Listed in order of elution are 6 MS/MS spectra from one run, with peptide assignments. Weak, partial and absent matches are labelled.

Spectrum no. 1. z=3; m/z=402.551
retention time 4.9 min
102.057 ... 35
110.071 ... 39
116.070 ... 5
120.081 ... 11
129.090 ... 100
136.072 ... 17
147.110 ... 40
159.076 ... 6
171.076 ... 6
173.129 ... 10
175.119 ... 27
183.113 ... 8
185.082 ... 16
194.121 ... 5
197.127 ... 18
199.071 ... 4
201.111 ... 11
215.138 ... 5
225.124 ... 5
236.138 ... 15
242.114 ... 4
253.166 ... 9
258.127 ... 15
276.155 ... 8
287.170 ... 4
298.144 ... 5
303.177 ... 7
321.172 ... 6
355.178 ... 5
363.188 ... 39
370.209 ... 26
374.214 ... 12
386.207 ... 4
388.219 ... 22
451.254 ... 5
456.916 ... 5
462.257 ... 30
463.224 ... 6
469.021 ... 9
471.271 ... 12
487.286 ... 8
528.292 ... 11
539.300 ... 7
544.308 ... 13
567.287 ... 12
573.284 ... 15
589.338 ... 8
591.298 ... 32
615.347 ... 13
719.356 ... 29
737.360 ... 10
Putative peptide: KSATVGAEVSEK - firm
Precursor neutral mass: 1204.631 Da | Order not fixed by the main ion series: K1-A3, E11-K12
Assigned peaks:
102.057 ... 35 "?"
110.071 ... 39 "?"
116.070 ... 5 "?"
120.081 ... 11 "?"
129.090 ... 100 "?"
136.072 ... 17 "?"
147.110 ... 40 "?"
159.076 ... 6 "?"
171.076 ... 6 "?"
173.129 ... 10 "?"
175.119 ... 27 "?"
183.113 ... 8 "?"
185.082 ... 16 "?"
194.121 ... 5 "?"
197.127 ... 18 "?"
199.071 ... 4 "?"
201.111 ... 11 "?"
215.138 ... 5 "?"
225.124 ... 5 "?"
236.138 ... 15 "?"
242.114 ... 4 "?"
253.166 ... 9 "?"
258.127 ... 15 "?"
276.155 ... 8 "y(2)"
287.170 ... 4 "b(3)"
298.144 ... 5 "?"
303.177 ... 7 "?"
321.172 ... 6 "?"
355.178 ... 5 "?"
363.188 ... 39 "y(3)"
370.209 ... 26 "b(4)-18"
374.214 ... 12 "?"
386.207 ... 4 "?"
388.219 ... 22 "b(4)"
451.254 ... 5 "?"
456.916 ... 5 "?"
462.257 ... 30 "y(4)"
463.224 ... 6 "?"
469.021 ... 9 "?"
471.271 ... 12 "?"
487.286 ... 8 "b(5)"
528.292 ... 11 "?"
539.300 ... 7 "?"
544.308 ... 13 "b(6)"
567.287 ... 12 "?"
573.284 ... 15 "y(5)-18"
589.338 ... 8 "?"
591.298 ... 32 "y(5)"
615.347 ... 13 "b(7)"
719.356 ... 29 "y(7)"
737.360 ... 10 "?"

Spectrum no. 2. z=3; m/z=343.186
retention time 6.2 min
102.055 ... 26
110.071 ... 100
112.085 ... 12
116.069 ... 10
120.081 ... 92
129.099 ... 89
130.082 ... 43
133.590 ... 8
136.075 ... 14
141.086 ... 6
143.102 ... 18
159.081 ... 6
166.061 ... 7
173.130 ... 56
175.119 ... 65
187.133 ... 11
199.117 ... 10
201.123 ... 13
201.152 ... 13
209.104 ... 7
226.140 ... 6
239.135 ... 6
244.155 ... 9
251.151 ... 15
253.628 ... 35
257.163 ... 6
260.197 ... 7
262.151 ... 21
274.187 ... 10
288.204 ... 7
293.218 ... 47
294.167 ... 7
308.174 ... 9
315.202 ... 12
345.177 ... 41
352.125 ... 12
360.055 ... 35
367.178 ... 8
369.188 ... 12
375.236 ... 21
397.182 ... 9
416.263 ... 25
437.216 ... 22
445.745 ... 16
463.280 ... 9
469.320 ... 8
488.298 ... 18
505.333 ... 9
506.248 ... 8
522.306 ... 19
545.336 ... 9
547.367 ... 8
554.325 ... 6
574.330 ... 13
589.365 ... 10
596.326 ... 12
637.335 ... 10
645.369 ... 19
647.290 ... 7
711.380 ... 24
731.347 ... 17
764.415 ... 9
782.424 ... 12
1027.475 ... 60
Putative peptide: HRPDFLSR - tentative; HRPDFISR - tentative
Precursor neutral mass: 1026.536 Da
Assigned peaks (best match):
102.055 ... 26 "?"
110.071 ... 100 "immonium H"
112.085 ... 12 "?"
116.069 ... 10 "?"
120.081 ... 92 "immonium F"
129.099 ... 89 "?"
130.082 ... 43 "?"
133.590 ... 8 "?"
136.075 ... 14 "?"
141.086 ... 6 "?"
143.102 ... 18 "?"
159.081 ... 6 "?"
166.061 ... 7 "?"
173.130 ... 56 "?"
175.119 ... 65 "y(1)"
187.133 ... 11 "?"
199.117 ... 10 "?"
201.123 ... 13 "?"
201.152 ... 13 "?"
209.104 ... 7 "?"
226.140 ... 6 "?"
239.135 ... 6 "?"
244.155 ... 9 "?"
251.151 ... 15 "?"
253.628 ... 35 "b(4)^2"
257.163 ... 6 "?"
260.197 ... 7 "?"
262.151 ... 21 "y(2)"
274.187 ... 10 "?"
288.204 ... 7 "?"
293.218 ... 47 "?"
294.167 ... 7 "b(2)"
308.174 ... 9 "?"
315.202 ... 12 "?"
345.177 ... 41 "?"
352.125 ... 12 "?"
360.055 ... 35 "?"
367.178 ... 8 "?"
369.188 ... 12 "internal RPD"
375.236 ... 21 "y(3)"
397.182 ... 9 "?"
416.263 ... 25 "?"
437.216 ... 22 "?"
445.745 ... 16 "y(7)^2"
463.280 ... 9 "?"
469.320 ... 8 "?"
488.298 ... 18 "?"
505.333 ... 9 "?"
506.248 ... 8 "b(4)"
522.306 ... 19 "y(4)"
545.336 ... 9 "?"
547.367 ... 8 "?"
554.325 ... 6 "?"
574.330 ... 13 "?"
589.365 ... 10 "?"
596.326 ... 12 "?"
637.335 ... 10 "y(5)"
645.369 ... 19 "?"
647.290 ... 7 "?"
711.380 ... 24 "?"
731.347 ... 17 "?"
764.415 ... 9 "?"
782.424 ... 12 "?"
1027.475 ... 60 "?"

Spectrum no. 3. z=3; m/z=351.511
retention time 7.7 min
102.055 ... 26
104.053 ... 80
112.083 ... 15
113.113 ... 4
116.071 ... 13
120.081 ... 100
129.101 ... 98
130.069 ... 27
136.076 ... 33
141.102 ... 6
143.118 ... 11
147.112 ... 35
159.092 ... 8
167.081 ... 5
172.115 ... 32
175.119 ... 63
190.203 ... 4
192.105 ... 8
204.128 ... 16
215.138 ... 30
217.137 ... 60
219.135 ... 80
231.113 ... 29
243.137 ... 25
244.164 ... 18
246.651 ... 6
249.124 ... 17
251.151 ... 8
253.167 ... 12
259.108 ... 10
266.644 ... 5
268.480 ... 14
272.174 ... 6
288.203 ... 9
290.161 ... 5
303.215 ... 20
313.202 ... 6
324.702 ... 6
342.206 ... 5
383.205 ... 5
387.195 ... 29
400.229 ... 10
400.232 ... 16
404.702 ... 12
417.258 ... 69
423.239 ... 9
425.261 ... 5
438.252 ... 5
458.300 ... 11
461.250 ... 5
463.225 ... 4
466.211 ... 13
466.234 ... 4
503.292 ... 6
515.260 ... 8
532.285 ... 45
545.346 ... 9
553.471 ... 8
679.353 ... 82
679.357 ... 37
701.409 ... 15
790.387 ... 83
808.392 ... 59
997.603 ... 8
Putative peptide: MIEFDNKR - firm
Precursor neutral mass: 1051.511 Da | Order not fixed by the main ion series: none
Assigned peaks:
102.055 ... 26 "immonium E"
104.053 ... 80 "immonium M"
112.083 ... 15 "?"
113.113 ... 4 "?"
116.071 ... 13 "?"
120.081 ... 100 "immonium F"
129.101 ... 98 "?"
130.069 ... 27 "?"
136.076 ... 33 "?"
141.102 ... 6 "?"
143.118 ... 11 "?"
147.112 ... 35 "?"
159.092 ... 8 "?"
167.081 ... 5 "?"
172.115 ... 32 "?"
175.119 ... 63 "y(1)"
190.203 ... 4 "?"
192.105 ... 8 "?"
204.128 ... 16 "?"
215.138 ... 30 "?"
217.137 ... 60 "a(2)"
219.135 ... 80 "?"
231.113 ... 29 "?"
243.137 ... 25 "?"
244.164 ... 18 "?"
246.651 ... 6 "?"
249.124 ... 17 "?"
251.151 ... 8 "?"
253.167 ... 12 "?"
259.108 ... 10 "?"
266.644 ... 5 "y(4)^2"
268.480 ... 14 "?"
272.174 ... 6 "?"
288.203 ... 9 "?"
290.161 ... 5 "?"
303.215 ... 20 "y(2)"
313.202 ... 6 "?"
324.702 ... 6 "?"
342.206 ... 5 "?"
383.205 ... 5 "?"
387.195 ... 29 "?"
400.229 ... 10 "?"
400.232 ... 16 "y(3)-17"
404.702 ... 12 "y(6)^2"
417.258 ... 69 "y(3)"
423.239 ... 9 "?"
425.261 ... 5 "?"
438.252 ... 5 "?"
458.300 ... 11 "?"
461.250 ... 5 "y(7)^2"
463.225 ... 4 "?"
466.211 ... 13 "?"
466.234 ... 4 "?"
503.292 ... 6 "?"
515.260 ... 8 "y(4)-17"
532.285 ... 45 "y(4)"
545.346 ... 9 "?"
553.471 ... 8 "?"
679.353 ... 82 "y(5)"
679.357 ... 37 "?"
701.409 ... 15 "?"
790.387 ... 83 "y(6)-18"
808.392 ... 59 "y(6)"
997.603 ... 8 "?"

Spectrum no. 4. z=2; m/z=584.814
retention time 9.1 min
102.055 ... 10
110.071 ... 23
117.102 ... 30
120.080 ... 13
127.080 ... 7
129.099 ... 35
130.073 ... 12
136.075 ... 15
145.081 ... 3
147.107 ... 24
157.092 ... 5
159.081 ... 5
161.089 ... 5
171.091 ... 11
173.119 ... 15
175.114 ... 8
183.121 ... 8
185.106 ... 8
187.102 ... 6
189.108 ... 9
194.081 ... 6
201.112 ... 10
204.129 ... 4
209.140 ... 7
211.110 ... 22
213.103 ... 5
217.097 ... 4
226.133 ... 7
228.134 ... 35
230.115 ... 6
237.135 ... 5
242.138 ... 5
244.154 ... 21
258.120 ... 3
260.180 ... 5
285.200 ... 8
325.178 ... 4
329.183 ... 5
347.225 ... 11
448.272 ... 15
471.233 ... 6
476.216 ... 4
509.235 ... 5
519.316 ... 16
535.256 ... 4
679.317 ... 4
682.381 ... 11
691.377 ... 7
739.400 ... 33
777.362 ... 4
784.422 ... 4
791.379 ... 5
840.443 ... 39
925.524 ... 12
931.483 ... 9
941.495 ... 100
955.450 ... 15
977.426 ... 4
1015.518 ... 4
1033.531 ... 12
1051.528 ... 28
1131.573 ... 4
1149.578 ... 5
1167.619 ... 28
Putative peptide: VQTTGYATSLK - firm
Precursor neutral mass: 1167.613 Da | Order not fixed by the main ion series: V1-Q2, S9-K11
Assigned peaks:
102.055 ... 10 "?"
110.071 ... 23 "?"
117.102 ... 30 "?"
120.080 ... 13 "?"
127.080 ... 7 "?"
129.099 ... 35 "?"
130.073 ... 12 "?"
136.075 ... 15 "immonium Y"
145.081 ... 3 "?"
147.107 ... 24 "?"
157.092 ... 5 "?"
159.081 ... 5 "?"
161.089 ... 5 "?"
171.091 ... 11 "?"
173.119 ... 15 "?"
175.114 ... 8 "?"
183.121 ... 8 "?"
185.106 ... 8 "?"
187.102 ... 6 "?"
189.108 ... 9 "?"
194.081 ... 6 "?"
201.112 ... 10 "?"
204.129 ... 4 "?"
209.140 ... 7 "?"
211.110 ... 22 "b(2)-17"
213.103 ... 5 "?"
217.097 ... 4 "?"
226.133 ... 7 "?"
228.134 ... 35 "b(2)"
230.115 ... 6 "internal QT"
237.135 ... 5 "?"
242.138 ... 5 "?"
244.154 ... 21 "?"
258.120 ... 3 "?"
260.180 ... 5 "?"
285.200 ... 8 "?"
325.178 ... 4 "?"
329.183 ... 5 "b(3)"
347.225 ... 11 "y(3)"
448.272 ... 15 "y(4)"
471.233 ... 6 "?"
476.216 ... 4 "?"
509.235 ... 5 "?"
519.316 ... 16 "y(5)"
535.256 ... 4 "?"
679.317 ... 4 "?"
682.381 ... 11 "y(6)"
691.377 ... 7 "?"
739.400 ... 33 "y(7)"
777.362 ... 4 "?"
784.422 ... 4 "?"
791.379 ... 5 "?"
840.443 ... 39 "y(8)"
925.524 ... 12 "?"
931.483 ... 9 "?"
941.495 ... 100 "y(9)"
955.450 ... 15 "?"
977.426 ... 4 "?"
1015.518 ... 4 "?"
1033.531 ... 12 "?"
1051.528 ... 28 "y(10)-18"
1131.573 ... 4 "?"
1149.578 ... 5 "?"
1167.619 ... 28 "?"

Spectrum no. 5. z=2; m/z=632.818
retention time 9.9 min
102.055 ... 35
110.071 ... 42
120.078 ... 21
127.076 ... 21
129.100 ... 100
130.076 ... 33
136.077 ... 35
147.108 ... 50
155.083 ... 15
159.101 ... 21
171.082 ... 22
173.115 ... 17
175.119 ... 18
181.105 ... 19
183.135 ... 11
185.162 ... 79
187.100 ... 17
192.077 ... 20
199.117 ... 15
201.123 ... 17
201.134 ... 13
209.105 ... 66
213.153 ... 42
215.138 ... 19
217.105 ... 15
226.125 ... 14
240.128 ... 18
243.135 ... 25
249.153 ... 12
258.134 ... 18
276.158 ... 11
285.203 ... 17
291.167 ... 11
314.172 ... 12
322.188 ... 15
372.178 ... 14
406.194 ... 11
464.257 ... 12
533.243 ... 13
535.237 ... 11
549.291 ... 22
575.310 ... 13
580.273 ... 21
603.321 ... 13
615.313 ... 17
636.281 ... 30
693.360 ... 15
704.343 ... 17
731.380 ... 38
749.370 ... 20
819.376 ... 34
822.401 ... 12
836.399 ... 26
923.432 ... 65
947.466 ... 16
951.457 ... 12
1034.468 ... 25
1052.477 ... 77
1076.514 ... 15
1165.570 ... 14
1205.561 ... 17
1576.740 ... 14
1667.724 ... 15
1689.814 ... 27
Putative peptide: VLESSLTEDSGK - firm
Precursor neutral mass: 1263.621 Da | Order not fixed by the main ion series: S10-K12
Assigned peaks:
102.055 ... 35 "immonium E"
110.071 ... 42 "?"
120.078 ... 21 "?"
127.076 ... 21 "?"
129.100 ... 100 "?"
130.076 ... 33 "?"
136.077 ... 35 "?"
147.108 ... 50 "?"
155.083 ... 15 "?"
159.101 ... 21 "?"
171.082 ... 22 "?"
173.115 ... 17 "?"
175.119 ... 18 "?"
181.105 ... 19 "?"
183.135 ... 11 "?"
185.162 ... 79 "?"
187.100 ... 17 "?"
192.077 ... 20 "?"
199.117 ... 15 "?"
201.123 ... 17 "?"
201.134 ... 13 "?"
209.105 ... 66 "?"
213.153 ... 42 "?"
215.138 ... 19 "?"
217.105 ... 15 "?"
226.125 ... 14 "?"
240.128 ... 18 "?"
243.135 ... 25 "?"
249.153 ... 12 "?"
258.134 ... 18 "?"
276.158 ... 11 "?"
285.203 ... 17 "?"
291.167 ... 11 "y(3)"
314.172 ... 12 "?"
322.188 ... 15 "?"
372.178 ... 14 "?"
406.194 ... 11 "y(4)"
464.257 ... 12 "?"
533.243 ... 13 "?"
535.237 ... 11 "y(5)"
549.291 ... 22 "?"
575.310 ... 13 "?"
580.273 ... 21 "?"
603.321 ... 13 "?"
615.313 ... 17 "?"
636.281 ... 30 "y(6)"
693.360 ... 15 "?"
704.343 ... 17 "?"
731.380 ... 38 "?"
749.370 ... 20 "y(7)"
819.376 ... 34 "y(8)-17"
822.401 ... 12 "?"
836.399 ... 26 "y(8)"
923.432 ... 65 "y(9)"
947.466 ... 16 "?"
951.457 ... 12 "?"
1034.468 ... 25 "y(10)-18"
1052.477 ... 77 "y(10)"
1076.514 ... 15 "?"
1165.570 ... 14 "y(11)"
1205.561 ... 17 "?"
1576.740 ... 14 "?"
1667.724 ... 15 "?"
1689.814 ... 27 "?"

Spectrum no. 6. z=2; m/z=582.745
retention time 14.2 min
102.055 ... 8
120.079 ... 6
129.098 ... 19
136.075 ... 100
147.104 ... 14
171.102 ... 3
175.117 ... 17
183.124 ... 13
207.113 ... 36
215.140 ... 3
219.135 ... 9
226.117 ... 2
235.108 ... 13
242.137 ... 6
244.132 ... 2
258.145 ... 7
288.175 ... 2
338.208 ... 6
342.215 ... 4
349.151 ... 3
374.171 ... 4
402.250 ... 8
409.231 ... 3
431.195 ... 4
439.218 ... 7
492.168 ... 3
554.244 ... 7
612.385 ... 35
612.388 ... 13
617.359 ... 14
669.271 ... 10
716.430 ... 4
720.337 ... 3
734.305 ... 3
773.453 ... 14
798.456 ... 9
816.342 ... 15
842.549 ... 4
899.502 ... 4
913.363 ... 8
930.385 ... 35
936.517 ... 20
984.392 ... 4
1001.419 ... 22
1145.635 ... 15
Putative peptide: YANFDDYEK - firm
Precursor neutral mass: 1163.475 Da | Order not fixed by the main ion series: Y7-K9
Assigned peaks:
102.055 ... 8 "immonium E"
120.079 ... 6 "immonium F"
129.098 ... 19 "?"
136.075 ... 100 "immonium Y"
147.104 ... 14 "?"
171.102 ... 3 "?"
175.117 ... 17 "?"
183.124 ... 13 "?"
207.113 ... 36 "a(2)"
215.140 ... 3 "?"
219.135 ... 9 "?"
226.117 ... 2 "?"
235.108 ... 13 "b(2)"
242.137 ... 6 "?"
244.132 ... 2 "?"
258.145 ... 7 "y(2)-18"
288.175 ... 2 "?"
338.208 ... 6 "?"
342.215 ... 4 "?"
349.151 ... 3 "b(3)"
374.171 ... 4 "?"
402.250 ... 8 "?"
409.231 ... 3 "?"
431.195 ... 4 "?"
439.218 ... 7 "y(3)"
492.168 ... 3 "?"
554.244 ... 7 "y(4)"
612.385 ... 35 "?"
612.388 ... 13 "?"
617.359 ... 14 "?"
669.271 ... 10 "y(5)"
716.430 ... 4 "?"
720.337 ... 3 "?"
734.305 ... 3 "?"
773.453 ... 14 "?"
798.456 ... 9 "?"
816.342 ... 15 "y(6)"
842.549 ... 4 "?"
899.502 ... 4 "?"
913.363 ... 8 "y(7)-17"
930.385 ... 35 "y(7)"
936.517 ... 20 "?"
984.392 ... 4 "y(8)-17"
1001.419 ... 22 "y(8)"
1145.635 ... 15 "?"

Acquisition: Digestion protease: trypsin.